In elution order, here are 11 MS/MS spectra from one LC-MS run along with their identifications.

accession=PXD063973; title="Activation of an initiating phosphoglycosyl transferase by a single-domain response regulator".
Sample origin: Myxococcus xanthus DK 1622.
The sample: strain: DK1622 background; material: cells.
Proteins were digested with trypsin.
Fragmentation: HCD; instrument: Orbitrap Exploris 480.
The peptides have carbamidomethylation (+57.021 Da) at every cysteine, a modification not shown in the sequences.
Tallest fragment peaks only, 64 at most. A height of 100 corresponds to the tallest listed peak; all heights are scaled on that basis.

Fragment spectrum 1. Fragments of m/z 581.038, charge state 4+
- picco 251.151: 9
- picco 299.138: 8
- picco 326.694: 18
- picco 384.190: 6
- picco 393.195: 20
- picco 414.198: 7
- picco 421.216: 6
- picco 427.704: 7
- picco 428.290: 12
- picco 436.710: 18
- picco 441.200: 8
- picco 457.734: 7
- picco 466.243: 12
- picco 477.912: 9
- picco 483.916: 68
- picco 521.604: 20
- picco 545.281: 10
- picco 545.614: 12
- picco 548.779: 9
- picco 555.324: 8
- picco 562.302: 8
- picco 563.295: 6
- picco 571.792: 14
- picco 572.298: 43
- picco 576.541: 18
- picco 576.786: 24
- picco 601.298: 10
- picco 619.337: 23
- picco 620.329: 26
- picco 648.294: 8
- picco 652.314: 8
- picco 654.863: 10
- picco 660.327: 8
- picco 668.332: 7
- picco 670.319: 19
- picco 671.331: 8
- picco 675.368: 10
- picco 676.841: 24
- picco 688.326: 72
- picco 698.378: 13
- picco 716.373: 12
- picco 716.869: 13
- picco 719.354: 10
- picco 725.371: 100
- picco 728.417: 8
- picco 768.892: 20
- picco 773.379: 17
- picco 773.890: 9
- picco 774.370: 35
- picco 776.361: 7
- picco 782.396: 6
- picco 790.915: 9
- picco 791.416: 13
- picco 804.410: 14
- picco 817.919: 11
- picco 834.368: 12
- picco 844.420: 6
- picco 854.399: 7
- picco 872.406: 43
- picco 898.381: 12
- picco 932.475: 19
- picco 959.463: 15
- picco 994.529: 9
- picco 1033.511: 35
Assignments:
428.290: y_4
728.417: y_7 +DGK
994.529: y_9 +HE
619.337: y_12(2+) +AAT
676.841: y_13(2+) +D
725.371: y_14(2+) +P
483.916: y_14(3+)
768.892: y_15(2+) +S
545.281: y_16(3+) +P
601.298: b_5
688.326: b_6 +S
393.195: b_7(2+) +P
872.406: b_8 +S
436.710: b_8(2+)
668.332: y_13-NH3(2+)
716.373: y_14-H2O(2+)
716.869: y_14-NH3(2+)
670.319: b_6-H2O
384.190: b_7-H2O(2+)
854.399: b_8-H2O
427.704: b_8-H2O(2+)
660.327: a_6
844.420: a_8
576.541: parent-H2O(4+)
576.786: parent-NH3(4+)
545.614: y_16(3+) isotope
Interpretation: TVRDESPSPDAATHEDGKPALK
How sure: probable, 90%
Elemental formula: C97H157N29O37; Share of listed intensity explained: 54%; From protein: Type I restriction enzyme R protein N-terminal domain-containing protein (MXAN_6798, Q1CXF8); Protein positions: 405-426; Order not fixed by the main ion series: T1-E5, A11-T13, H14-E15, D16-K18, P19-K22

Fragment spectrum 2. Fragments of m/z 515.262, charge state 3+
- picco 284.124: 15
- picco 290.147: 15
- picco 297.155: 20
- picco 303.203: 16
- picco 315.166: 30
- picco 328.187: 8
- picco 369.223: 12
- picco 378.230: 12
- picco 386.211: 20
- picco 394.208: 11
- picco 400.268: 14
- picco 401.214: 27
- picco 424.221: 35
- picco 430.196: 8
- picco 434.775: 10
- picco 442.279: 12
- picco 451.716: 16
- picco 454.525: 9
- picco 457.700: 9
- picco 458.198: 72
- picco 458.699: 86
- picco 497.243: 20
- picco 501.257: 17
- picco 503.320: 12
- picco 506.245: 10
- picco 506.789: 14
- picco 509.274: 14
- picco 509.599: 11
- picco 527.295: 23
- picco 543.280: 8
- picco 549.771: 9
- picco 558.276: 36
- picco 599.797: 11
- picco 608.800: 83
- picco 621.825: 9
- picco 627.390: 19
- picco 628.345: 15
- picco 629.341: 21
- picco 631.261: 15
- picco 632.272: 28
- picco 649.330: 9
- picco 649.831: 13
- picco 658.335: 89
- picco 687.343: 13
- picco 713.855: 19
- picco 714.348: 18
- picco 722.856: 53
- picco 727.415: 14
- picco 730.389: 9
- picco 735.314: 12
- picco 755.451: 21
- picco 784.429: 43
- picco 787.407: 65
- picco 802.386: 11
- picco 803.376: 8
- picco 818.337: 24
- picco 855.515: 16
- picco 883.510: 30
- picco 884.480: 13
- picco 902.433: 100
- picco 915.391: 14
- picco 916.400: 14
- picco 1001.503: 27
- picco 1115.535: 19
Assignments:
400.268: y_3 +PRK
629.341: y_5 +DN
730.389: y_6 +T
787.407: y_7 +G
394.208: y_7(2+)
902.433: y_8 +D
451.716: y_8(2+)
1001.503: y_9 +V
501.257: y_9(2+)
1115.535: y_10 +N
558.276: y_10(2+)
608.800: y_11(2+) +T
658.335: y_12(2+) +V
722.856: y_13(2+) +E
328.187: b_3 +VEV
543.280: b_5 +TN
599.797: y_11-H2O(2+)
649.330: y_12-H2O(2+)
713.855: y_13-H2O(2+)
714.348: y_13-NH3(2+)
297.155: int VTN-H2O
315.166: int VTN
430.196: int TNVD
649.831: y_12-H2O(2+) isotope
Interpretation: VEVTNVDGTDNPRK
How sure: confident, 99%
Elemental formula: C63H106N20O25; Share of listed intensity explained: 47%; From protein: Peptidase, M4 (Thermolysin) family (MXAN_2754, Q1D8Q2); Protein positions: 210-223; Order not fixed by the main ion series: D10-N11, P12-K14
Likely interfering peptide: RVVGDTVGVK/2 at m/z 515.31, with y_3 303.203, y_5 503.320, b_5 527.295, b_6 628.345, b_7 727.415, b_8 784.429

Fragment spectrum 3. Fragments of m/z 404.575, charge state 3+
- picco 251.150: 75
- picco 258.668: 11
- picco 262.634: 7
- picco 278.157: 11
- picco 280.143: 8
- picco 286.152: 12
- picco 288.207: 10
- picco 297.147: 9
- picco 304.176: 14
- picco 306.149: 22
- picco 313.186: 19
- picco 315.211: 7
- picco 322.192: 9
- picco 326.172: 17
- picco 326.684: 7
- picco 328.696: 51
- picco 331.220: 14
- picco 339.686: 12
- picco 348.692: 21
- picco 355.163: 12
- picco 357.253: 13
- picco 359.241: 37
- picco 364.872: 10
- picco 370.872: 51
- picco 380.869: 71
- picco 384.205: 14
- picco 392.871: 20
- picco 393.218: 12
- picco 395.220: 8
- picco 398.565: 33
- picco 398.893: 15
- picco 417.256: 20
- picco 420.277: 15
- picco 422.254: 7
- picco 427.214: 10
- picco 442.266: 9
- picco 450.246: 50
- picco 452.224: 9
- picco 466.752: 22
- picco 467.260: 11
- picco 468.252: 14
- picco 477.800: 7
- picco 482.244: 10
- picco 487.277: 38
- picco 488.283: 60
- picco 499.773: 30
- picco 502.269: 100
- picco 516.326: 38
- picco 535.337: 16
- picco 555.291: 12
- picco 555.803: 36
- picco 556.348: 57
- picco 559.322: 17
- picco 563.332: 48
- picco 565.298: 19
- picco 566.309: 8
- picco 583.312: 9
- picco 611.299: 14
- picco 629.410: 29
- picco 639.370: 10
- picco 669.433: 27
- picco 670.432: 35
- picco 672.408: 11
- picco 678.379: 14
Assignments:
417.256: y_3 +NRK
516.326: y_4 +V
258.668: y_4(2+)
629.410: y_5 +L
315.211: y_5(2+)
420.277: y_7(2+) +PL
477.800: y_8(2+) +D
583.312: b_5
355.163: b_3-H2O
565.298: b_5-H2O
678.379: b_6-H2O
398.565: parent-H2O(3+)
398.893: parent-NH3(3+)
Interpretation: EKDPLLVNRK
How sure: confident, 99%
Elemental formula: C53H94N16O16; Share of listed intensity explained: 16%; From protein: histidine kinase (MXAN_0712, Q1DEE3); Protein positions: 1824-1833; Order not fixed by the main ion series: E1-K2, P4-L5, N8-K10
Likely interfering peptide: HIAQLPK/2 at m/z 403.75, with b_2 251.150, y_3 357.253, b_4 450.246, y_5 556.348, b_5 563.332, y_6 669.433

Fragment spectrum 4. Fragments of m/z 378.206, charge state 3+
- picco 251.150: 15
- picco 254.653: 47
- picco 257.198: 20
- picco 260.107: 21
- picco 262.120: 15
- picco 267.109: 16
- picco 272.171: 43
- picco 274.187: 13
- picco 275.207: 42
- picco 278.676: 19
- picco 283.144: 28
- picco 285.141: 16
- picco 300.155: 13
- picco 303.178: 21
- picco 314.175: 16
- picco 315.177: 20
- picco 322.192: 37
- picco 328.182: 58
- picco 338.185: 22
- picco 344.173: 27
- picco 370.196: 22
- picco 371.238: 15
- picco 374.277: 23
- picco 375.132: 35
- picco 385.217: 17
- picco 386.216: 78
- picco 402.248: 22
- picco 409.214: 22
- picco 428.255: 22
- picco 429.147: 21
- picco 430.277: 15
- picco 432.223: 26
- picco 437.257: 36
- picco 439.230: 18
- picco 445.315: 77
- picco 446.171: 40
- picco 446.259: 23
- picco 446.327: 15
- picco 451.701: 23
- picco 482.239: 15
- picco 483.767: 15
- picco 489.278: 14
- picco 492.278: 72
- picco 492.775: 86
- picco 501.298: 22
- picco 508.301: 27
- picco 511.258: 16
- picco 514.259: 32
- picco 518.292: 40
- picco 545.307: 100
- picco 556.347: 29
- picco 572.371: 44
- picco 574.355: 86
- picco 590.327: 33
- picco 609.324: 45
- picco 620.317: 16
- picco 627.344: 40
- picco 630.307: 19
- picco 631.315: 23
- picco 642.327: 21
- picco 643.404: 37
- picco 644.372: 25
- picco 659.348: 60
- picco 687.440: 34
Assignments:
275.207: y_2 +KK
374.277: y_3 +V
445.315: y_4 +A
574.355: y_5 +E
687.440: y_6 +L
437.257: y_8(2+) +DA
260.107: b_2 +MQ
375.132: b_3 +D
446.171: b_4 +A
257.198: y_2-H2O
556.347: y_5-H2O
278.676: y_5-H2O(2+)
428.255: y_8-H2O(2+)
492.278: y_9-H2O(2+)
492.775: y_9-NH3(2+)
429.147: b_4-NH3
300.155: int DAL
Interpretation: MQDALEAVKK
How sure: confident, 99%
Elemental formula: C48H85N13O16S; Share of listed intensity explained: 34%; From protein: MJ0042 family finger-like domain/tetratricopeptide repeat protein (MXAN_1942, Q1DAZ3); Protein positions: 1187-1196; Order not fixed by the main ion series: M1-Q2
Likely interfering peptide: TRGAYAIQVR/3 at m/z 378.88, with y_2 274.187, b_3 315.177, b_4 386.216, y_3 402.248, b_6 620.317

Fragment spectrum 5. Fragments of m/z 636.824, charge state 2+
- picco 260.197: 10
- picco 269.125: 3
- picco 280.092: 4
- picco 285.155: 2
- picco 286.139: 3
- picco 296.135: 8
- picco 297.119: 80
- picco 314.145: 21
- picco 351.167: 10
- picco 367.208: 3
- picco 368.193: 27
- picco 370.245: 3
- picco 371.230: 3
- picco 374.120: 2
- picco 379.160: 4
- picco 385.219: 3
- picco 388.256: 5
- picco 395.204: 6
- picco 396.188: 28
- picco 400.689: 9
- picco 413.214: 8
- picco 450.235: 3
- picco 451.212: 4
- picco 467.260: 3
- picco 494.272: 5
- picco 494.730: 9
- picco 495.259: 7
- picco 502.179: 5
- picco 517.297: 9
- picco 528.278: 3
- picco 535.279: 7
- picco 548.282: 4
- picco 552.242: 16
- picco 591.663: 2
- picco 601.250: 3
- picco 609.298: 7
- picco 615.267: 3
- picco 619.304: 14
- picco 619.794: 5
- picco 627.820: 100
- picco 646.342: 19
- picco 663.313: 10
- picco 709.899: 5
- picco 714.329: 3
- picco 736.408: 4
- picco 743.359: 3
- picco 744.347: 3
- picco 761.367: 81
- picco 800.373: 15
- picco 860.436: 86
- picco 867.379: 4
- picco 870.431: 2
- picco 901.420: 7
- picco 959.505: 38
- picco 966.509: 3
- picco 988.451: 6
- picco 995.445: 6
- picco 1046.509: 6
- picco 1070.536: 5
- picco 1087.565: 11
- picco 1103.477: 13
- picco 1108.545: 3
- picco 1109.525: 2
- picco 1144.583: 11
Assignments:
260.197: y_2 +LK
388.256: y_3 +Q
517.297: y_4 +E
646.342: y_5 +E
761.367: y_6 +D
860.436: y_7 +V
959.505: y_8 +V
1087.565: y_9 +Q
1144.583: y_10 +G
314.145: b_3 +QGQ
413.214: b_4 +V
370.245: y_3-H2O
371.230: y_3-NH3
743.359: y_6-H2O
744.347: y_6-NH3
1070.536: y_9-NH3
535.279: y_9-H2O(2+)
296.135: b_3-H2O
297.119: b_3-NH3
395.204: b_4-H2O
396.188: b_4-NH3
494.272: b_5-H2O
495.259: b_5-NH3
609.298: b_6-H2O
867.379: b_8-H2O
995.445: b_9-H2O
385.219: a_4
627.820: parent-H2O(2+)
285.155: int GQV
374.120: int DEE
502.179: int DEEQ
Interpretation: QGQVVDEEQLK
How sure: confident, 99%
Elemental formula: C53H89N15O21; Share of listed intensity explained: 73%; From protein: Acetyl-CoA carboxylase carboxyltransferase (accB, Q1DG59); Protein positions: 465-475; Order not fixed by the main ion series: L10-K11

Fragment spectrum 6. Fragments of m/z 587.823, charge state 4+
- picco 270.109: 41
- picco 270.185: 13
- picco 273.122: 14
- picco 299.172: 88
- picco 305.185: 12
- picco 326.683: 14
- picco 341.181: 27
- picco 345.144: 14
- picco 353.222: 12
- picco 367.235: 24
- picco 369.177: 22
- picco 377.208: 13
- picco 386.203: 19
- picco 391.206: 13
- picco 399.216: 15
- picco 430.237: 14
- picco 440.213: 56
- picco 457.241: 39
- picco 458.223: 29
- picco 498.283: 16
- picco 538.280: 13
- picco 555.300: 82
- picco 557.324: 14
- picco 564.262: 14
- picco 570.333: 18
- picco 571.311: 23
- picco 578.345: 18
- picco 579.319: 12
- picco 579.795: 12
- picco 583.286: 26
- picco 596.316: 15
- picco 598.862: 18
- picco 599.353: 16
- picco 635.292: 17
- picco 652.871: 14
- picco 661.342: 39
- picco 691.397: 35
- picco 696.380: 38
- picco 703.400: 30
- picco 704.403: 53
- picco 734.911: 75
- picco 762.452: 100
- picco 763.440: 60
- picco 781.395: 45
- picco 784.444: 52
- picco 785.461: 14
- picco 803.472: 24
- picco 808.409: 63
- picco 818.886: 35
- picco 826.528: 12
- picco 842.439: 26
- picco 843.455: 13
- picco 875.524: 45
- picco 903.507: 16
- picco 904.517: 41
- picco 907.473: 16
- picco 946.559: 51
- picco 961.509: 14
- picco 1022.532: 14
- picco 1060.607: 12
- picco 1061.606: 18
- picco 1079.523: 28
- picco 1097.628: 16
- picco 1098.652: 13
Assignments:
557.324: y_5
826.528: y_7 +LR
1097.628: y_10 +DGV
598.862: y_11(2+) +V
691.397: y_13(2+) +GQ
734.911: y_14(2+) +S
784.444: y_15(2+) +V
555.300: b_5
326.683: b_6(2+) +P
781.395: b_7 +E
391.206: b_7(2+)
538.280: b_5-NH3
273.122: int SGQ
440.213: int NPEV
498.283: int RLNN
Interpretation: GRLNNPEVSGQVDGVLRPALEK
How sure: probable, 90%
Elemental formula: C100H170N32O33; Share of listed intensity explained: 26%; From protein: DNA topoisomerase (ATP-hydrolyzing) (MXAN_2483, Q1D9H0); Protein positions: 345-366; Order not fixed by the main ion series: G1-N5, G10-Q11, D13-V15, L16-R17, P18-K22

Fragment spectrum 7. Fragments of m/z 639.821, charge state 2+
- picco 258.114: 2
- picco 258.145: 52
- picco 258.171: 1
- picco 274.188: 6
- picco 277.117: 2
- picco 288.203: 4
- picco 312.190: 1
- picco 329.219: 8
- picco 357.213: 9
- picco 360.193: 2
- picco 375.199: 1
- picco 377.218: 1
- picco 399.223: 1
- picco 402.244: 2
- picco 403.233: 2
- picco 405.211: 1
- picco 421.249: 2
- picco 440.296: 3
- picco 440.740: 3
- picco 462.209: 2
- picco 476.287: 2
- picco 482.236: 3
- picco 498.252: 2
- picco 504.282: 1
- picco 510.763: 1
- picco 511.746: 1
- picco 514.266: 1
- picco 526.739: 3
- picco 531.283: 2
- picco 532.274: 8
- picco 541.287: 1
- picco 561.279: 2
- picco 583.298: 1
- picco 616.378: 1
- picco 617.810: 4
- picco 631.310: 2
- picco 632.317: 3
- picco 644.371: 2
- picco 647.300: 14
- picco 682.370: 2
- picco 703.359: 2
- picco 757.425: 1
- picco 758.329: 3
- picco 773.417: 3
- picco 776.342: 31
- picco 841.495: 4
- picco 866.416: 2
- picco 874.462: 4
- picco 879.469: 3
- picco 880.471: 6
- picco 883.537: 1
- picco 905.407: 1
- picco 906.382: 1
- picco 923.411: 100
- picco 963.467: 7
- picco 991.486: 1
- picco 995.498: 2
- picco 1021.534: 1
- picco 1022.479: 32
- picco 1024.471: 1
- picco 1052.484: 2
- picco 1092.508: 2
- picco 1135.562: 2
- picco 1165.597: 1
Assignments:
274.188: y_2 +VR
402.244: y_4 +AG
531.283: y_5 +E
644.371: y_6 +L
773.417: y_7 +E
874.462: y_8 +T
1021.534: y_9 +F
514.266: y_5-NH3
631.310: parent-NH3(2+)
Interpretation: AGEFTELEAGVR
How sure: probable, 90%
Elemental formula: C55H87N15O20; Share of listed intensity explained: 6%; From protein: Transcription elongation factor, GreA/GreB family (MXAN_6882, Q1CX76); Protein positions: 52-63; Order not fixed by the main ion series: A1-E3, A9-G10, V11-R12

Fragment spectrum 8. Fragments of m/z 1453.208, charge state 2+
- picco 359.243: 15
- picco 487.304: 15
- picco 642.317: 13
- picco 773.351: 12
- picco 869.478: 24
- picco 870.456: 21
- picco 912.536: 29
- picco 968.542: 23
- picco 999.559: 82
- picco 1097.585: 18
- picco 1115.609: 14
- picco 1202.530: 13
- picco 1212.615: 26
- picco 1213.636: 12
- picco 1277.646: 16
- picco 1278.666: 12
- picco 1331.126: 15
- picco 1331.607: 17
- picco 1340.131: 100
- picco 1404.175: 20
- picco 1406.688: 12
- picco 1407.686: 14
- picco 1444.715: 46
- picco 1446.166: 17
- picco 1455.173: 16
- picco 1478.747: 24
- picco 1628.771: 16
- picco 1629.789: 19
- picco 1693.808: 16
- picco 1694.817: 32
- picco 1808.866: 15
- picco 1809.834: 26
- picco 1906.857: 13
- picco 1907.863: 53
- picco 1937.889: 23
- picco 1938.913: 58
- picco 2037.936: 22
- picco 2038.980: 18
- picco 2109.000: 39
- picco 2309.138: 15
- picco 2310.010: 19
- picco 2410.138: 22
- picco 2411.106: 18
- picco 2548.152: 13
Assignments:
359.243: y_3 +AIR
487.304: y_4 +Q
912.536: y_8
999.559: y_9 +S
1277.646: y_11 +YD
1406.688: y_12 +E
1693.808: y_15 +SEA
1937.889: y_17 +ED
869.478: b_9
968.542: b_10 +V
1097.585: b_11 +E
1212.615: b_12 +D
1628.771: b_16
1906.857: b_18 +YD
1331.126: y_25-NH3(2+)
1444.715: parent-NH3(2+)
1407.686: y_12 isotope
1694.817: y_15 isotope
Interpretation: VKPTATAEAVEDSEAEYDSPNTLQAIR
How sure: probable, 90%
Elemental formula: C123H197N33O48; Share of listed intensity explained: 41%; From protein: D-alanine-D-alanine ligase family protein (MXAN_4097, Q1D4Z8); Protein positions: 357-383; Order not fixed by the main ion series: V1-A9, S13-A15, Y17-D18, P20-L23, A25-R27

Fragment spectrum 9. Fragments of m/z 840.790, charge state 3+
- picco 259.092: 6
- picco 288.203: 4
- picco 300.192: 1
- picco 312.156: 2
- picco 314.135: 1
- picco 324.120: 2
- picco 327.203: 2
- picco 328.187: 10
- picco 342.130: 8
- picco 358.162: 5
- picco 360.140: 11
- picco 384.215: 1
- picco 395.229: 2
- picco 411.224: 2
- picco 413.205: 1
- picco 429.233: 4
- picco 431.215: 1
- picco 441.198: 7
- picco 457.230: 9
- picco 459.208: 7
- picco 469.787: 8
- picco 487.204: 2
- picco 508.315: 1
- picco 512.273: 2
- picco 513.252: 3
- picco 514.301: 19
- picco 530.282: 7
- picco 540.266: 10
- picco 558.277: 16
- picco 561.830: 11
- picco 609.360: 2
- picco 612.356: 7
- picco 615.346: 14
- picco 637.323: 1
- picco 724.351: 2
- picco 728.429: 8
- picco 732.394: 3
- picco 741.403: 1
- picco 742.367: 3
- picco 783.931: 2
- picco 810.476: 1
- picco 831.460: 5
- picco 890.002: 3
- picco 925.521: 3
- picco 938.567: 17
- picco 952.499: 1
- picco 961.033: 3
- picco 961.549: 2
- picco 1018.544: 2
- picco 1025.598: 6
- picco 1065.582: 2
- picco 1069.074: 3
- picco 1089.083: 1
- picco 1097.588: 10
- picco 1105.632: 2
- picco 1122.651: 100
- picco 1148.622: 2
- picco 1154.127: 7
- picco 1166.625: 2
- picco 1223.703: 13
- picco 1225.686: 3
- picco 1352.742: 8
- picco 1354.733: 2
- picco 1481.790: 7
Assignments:
810.476: y_8
925.521: y_9 +D
783.931: y_16(2+)
890.002: y_18(2+) +VL
961.033: y_20(2+) +AA
1018.544: y_21(2+) +D
1069.074: y_22(2+) +T
1097.588: y_23(2+) +G
1154.127: y_24(2+) +L
327.203: b_3 +NVL
742.367: b_8
512.273: y_5-NH3
831.460: y_17-H2O(2+)
1089.083: y_23-NH3(2+)
724.351: b_8-H2O
952.499: b_20-NH3(2+)
Interpretation: NVLGTDAAVLNSGGIRGDLPAGPVTR
How sure: probable, 90%
Elemental formula: C107H182N34O36; Share of listed intensity explained: 12%; From protein: 5'-nucleotidase family protein (MXAN_2470, Q1D9I3); Protein positions: 374-399; Order not fixed by the main ion series: N1-V2, V9-L10, N11-G17, L19-R26
Likely interfering peptide: VVEETPSPILTPELR/2 at m/z 840.46, with y_2 288.203, b_3 328.187, b_4 457.230, y_4 514.301, b_5 558.277, y_5 615.346, y_6 728.429, y_8 938.567, y_9 1025.598, b_10 1065.582, y_10 1122.651, y_11 1223.703, y_12 1352.742, y_13 1481.790

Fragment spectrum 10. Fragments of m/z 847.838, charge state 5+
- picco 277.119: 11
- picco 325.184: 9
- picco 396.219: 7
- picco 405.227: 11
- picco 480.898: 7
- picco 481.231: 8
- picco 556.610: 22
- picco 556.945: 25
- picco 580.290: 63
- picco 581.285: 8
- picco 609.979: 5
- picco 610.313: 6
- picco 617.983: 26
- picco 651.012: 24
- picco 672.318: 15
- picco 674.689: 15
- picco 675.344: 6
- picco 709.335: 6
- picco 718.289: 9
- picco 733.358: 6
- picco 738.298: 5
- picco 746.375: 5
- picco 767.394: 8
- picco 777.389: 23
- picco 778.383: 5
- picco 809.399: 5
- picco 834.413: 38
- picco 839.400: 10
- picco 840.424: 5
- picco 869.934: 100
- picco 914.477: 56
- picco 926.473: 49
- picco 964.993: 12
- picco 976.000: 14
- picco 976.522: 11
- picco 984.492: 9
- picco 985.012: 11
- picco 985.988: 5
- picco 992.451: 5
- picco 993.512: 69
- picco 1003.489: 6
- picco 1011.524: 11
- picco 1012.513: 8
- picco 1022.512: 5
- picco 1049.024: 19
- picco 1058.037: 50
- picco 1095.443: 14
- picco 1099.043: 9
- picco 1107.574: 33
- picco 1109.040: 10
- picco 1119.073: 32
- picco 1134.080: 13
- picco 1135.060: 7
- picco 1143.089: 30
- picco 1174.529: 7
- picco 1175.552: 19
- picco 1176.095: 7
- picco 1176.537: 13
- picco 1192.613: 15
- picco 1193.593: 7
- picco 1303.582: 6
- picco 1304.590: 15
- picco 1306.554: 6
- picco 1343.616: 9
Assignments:
405.227: y_3 +MVR
809.399: y_13(2+)
914.477: y_15(2+) +PL
609.979: y_15(3+)
964.993: y_16(2+) +T
993.512: y_17(2+) +G
1058.037: y_18(2+) +E
1107.574: y_19(2+) +V
1143.089: y_20(2+) +A
1192.613: y_21(2+) +V
1343.616: b_12
672.318: b_12(2+)
480.898: b_13(3+) +P
777.389: b_14(2+) +I
834.413: b_15(2+) +N
556.610: b_15(3+)
869.934: b_16(2+) +A
580.290: b_16(3+)
926.473: b_17(2+) +L
617.983: b_17(3+)
976.000: b_18(2+) +V
651.012: b_18(3+)
1011.524: b_19(2+) +A
674.689: b_19(3+)
984.492: y_17-H2O(2+)
985.012: y_17-NH3(2+)
1049.024: y_18-H2O(2+)
1099.043: y_19-NH3(2+)
1134.080: y_20-H2O(2+)
481.231: b_13(3+) isotope
556.945: b_15(3+) isotope
610.313: y_15(3+) isotope
Interpretation: TLANQEHHPESVPINALVAVEGTPLQEQQRVETVDMVR
How sure: probable, 90%
Elemental formula: C181H296N54O61S; Share of listed intensity explained: 74%; From protein: Biotin synthase (bioB, Q1DCV9); Protein positions: 235-272; Order not fixed by the main ion series: T1-V12, P24-L25, Q26-D35, M36-R38

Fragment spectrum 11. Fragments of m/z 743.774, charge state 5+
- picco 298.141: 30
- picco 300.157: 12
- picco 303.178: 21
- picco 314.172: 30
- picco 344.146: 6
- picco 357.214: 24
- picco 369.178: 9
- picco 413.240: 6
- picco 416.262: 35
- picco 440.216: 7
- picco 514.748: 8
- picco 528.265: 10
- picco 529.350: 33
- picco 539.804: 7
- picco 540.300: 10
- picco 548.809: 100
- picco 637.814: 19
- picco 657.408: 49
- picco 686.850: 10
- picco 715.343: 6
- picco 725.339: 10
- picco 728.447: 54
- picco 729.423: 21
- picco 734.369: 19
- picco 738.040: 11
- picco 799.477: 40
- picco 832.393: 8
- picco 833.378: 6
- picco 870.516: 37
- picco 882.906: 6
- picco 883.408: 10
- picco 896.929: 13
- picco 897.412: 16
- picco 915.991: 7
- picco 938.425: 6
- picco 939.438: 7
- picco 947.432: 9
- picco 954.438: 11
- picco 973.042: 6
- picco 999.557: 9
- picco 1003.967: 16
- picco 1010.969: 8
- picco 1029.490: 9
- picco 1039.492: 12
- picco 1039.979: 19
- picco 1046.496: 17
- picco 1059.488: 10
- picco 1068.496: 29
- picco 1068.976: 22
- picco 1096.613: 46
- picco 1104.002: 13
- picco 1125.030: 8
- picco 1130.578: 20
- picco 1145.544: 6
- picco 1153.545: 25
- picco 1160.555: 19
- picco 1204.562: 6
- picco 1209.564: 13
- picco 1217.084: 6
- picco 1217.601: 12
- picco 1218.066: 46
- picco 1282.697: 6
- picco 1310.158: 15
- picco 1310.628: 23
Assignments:
303.178: y_2 +QR
416.262: y_3 +L
529.350: y_4 +L
657.408: y_5 +Q
728.447: y_6 +A
799.477: y_7 +A
870.516: y_8 +A
999.557: y_9 +E
1096.613: y_10 +P
548.809: y_10(2+)
1282.697: y_12 +GE
314.172: b_3 +AIE
413.240: b_4 +V
528.265: b_5 +D
1039.492: b_19(2+)
1160.555: b_21(2+) +LE
1217.084: b_22(2+) +L
539.804: y_10-H2O(2+)
540.300: y_10-NH3(2+)
298.141: int PEA
300.157: int ELG
344.146: int EVD
369.178: int PEAA
440.216: int PEAAA
Interpretation: AIEVDPTEAEAHRDAALCQLELGEPEAAAQLLQR
How sure: probable, 90%
Elemental formula: C157H256N46O56S; Share of listed intensity explained: 52%; From protein: Tetratricopeptide repeat protein (MXAN_3218, Q1D7F6); Protein positions: 65-98; Order not fixed by the main ion series: A1-E3, P6-Q19, L20-E21, G23-E24, Q33-R34